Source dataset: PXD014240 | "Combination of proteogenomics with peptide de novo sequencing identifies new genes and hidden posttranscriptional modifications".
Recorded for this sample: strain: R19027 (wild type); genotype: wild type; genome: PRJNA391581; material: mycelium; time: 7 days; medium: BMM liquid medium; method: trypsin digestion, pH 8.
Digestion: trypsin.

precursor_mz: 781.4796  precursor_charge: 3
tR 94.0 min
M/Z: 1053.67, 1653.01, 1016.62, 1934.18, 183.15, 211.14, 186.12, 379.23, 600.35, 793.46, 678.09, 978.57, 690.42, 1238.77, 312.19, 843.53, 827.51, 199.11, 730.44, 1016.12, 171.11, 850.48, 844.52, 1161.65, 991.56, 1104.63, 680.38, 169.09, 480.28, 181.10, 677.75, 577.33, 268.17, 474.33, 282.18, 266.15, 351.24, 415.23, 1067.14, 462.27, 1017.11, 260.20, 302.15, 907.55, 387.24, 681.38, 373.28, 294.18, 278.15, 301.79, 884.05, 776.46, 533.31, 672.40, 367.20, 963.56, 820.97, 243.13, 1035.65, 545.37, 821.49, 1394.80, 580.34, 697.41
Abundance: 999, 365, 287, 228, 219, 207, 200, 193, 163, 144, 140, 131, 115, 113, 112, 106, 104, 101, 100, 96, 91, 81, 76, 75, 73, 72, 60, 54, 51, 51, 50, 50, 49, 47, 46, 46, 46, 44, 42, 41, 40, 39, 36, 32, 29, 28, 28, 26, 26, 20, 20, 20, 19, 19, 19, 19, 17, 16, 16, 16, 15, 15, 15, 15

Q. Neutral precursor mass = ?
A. Using (m/z − 1.00728) × 3, the mass is 2341.417 Da.

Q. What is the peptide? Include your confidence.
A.
1) LPTPPALPGFLGKPILNAATLIK (99%)

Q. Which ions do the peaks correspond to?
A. 260.20 [y2], 373.28 [y3], 474.33 [y4], 545.37 [y5], 730.44 [y7], 843.53 [y8], 1053.67 [y10], 1238.77 [y12], 1653.01 [y16], 1934.18 [y19], 1016.12 [y20(2+)], 677.75 [y20(3+)], 211.14 [b2], 312.19 [b3], 577.33 [b6], 690.42 [b7], 991.56 [b10], 1035.65 [y10-H2O], 294.18 [b3-H2O], 183.15 [a2], 963.56 [a10], 171.11 [int(LG)], 181.10 [int(PT-H2O)], 186.12 [int(GK)], 199.11 [int(PT)], 266.15 [int(PPA)], 268.17 [int(LPG)], 282.18 [int(PAL)], 302.15 [int(PGF)], 367.20 [int(TPPA)], 379.23 [int(PPAL)], 415.23 [int(LPGF)], 533.31 [int(PPALPG)], 580.34 [int(PILNAA)], 600.35 [int(PGFLGK)]